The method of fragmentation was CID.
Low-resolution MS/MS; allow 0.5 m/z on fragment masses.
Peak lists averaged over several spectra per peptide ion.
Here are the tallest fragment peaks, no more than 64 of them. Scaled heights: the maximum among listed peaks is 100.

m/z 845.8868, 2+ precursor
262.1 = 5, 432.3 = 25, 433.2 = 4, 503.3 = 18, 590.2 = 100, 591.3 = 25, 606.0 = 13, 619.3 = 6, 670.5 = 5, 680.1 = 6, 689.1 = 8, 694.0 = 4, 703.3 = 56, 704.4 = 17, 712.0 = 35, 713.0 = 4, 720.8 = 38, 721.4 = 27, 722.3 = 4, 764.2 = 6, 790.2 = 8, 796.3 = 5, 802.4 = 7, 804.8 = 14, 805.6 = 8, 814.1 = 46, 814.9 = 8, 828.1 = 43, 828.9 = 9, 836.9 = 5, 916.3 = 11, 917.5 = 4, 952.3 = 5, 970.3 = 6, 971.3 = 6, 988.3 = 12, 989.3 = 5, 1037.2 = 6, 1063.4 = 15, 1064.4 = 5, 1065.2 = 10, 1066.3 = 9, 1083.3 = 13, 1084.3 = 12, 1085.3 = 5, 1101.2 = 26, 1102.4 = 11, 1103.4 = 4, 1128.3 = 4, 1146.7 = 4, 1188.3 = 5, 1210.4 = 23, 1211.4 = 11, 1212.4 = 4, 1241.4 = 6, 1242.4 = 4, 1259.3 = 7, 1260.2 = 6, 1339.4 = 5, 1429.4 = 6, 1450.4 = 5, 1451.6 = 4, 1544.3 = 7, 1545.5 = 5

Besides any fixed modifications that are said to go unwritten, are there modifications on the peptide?
Reportable modification: yes; oxidation on M5 and oxidation on M6.

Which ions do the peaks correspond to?
- y2, 262.1
- y4, 432.3
- y5, 503.3
- y6, 590.2
- y7, 703.3
- y8, 802.4
- y9, 916.3
- y10, 1063.4
- y11, 1210.4
- y11^2+, 606.0
- y12, 1339.4
- y12^2+, 670.5
- y13^2+, 720.8
- y14^2+, 764.2
- b8, 988.3
- b9, 1101.2
- b10, 1188.3
- b11, 1259.3
- b13, 1429.4
- y13-H2O^2+, 712.0
- b8-H2O, 970.3
- b9-H2O, 1083.3
- b11-H2O, 1241.4
- parent-H2O^2+, 836.9
- y4 isotope, 433.2
- y6 isotope, 591.3
- y7 isotope, 704.4
- b8 isotope, 989.3
- y10 isotope, 1064.4
- y11 isotope, 1211.4
- b11 isotope, 1260.2

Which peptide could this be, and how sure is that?
1. YSTEM[Oxidation]M[Oxidation]NVISAGLDK (0.99)

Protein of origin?
Outer membrane protein assembly factor BamC (bamC, P0A903), residues 197 to 211.

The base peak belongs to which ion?
m/z 590.2, ion y6, the last 6 residues (SAGLDK), charge 1+.